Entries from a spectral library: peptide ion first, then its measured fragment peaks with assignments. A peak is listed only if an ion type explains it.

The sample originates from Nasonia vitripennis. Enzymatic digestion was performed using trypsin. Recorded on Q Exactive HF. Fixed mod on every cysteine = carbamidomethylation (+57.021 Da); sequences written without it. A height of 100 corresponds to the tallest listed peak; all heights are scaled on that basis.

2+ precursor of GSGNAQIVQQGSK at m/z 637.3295
646.354 [100] (y6);
759.441 [76] (y7);
129.102 [74] (y1-H2O);
887.491 [51] (y8);
547.279 [40] (y5);
958.527 [31] (y9);
419.225 [19] (y4);
291.165 [17] (y3);
147.112 [17] (y1);
870.459 [16] (y8-NH3);
628.317 [16] (b7);
628.805 [15] (parent-NH3++);
145.061 [14] (b2);
370.134 [10] (b5-NH3);
299.094 [10] (b4-NH3);
401.215 [10] (y4-H2O);
611.289 [10] (b7-NH3)
How sure: almost certain, 99%